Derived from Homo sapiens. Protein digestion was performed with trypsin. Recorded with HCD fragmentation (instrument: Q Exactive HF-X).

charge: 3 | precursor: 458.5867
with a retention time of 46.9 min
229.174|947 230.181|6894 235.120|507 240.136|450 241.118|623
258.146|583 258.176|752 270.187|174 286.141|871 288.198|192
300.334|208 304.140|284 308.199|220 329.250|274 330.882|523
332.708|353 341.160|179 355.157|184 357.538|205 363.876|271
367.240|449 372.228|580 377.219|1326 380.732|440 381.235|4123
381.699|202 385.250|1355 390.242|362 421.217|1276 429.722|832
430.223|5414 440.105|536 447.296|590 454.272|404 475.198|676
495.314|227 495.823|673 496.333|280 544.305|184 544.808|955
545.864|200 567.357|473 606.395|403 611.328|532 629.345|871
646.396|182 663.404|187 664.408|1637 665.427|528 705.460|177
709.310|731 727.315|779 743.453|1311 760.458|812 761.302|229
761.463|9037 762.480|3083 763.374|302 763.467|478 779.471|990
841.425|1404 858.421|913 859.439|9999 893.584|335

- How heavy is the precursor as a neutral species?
  Mass (neutral) 1372.738 Da, computed as (m/z − 1.00728) × 3.

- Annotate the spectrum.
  {"288.20": "y2 +HK[Label:2H(4)]", "385.25": "y3 +P", "381.70": "y6++ +PLS[Phospho]", "859.44": "y7 +P", "430.22": "y7++", "544.81": "y9++ +PK[Label:2H(4)]", "286.14": "b3 +DAV", "270.19": "y2-H2O", "367.24": "y3-H2O", "454.27": "y4-H3PO4", "567.36": "y5-H3PO4", "664.41": "y6-H3PO4", "332.71": "y6-H3PO4++", "761.46": "y7-H3PO4", "841.43": "y7-H2O", "381.24": "y7-H3PO4++", "421.22": "y7-H2O++", "893.58": "y8-H3PO4", "447.30": "y8-H3PO4++", "495.82": "y9-H3PO4++", "258.15": "a3", "230.18": "int PK[Label:2H(4)]", "235.12": "int PH", "308.20": "int PPL", "329.25": "int VPK[Label:2H(4)]", "475.20": "int PPLS[Phospho]", "709.31": "int PPLS[Phospho]PH"}

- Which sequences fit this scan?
  DAVPK[Label:2H(4)]PPLS[Phospho]PHK[Label:2H(4)] (99%)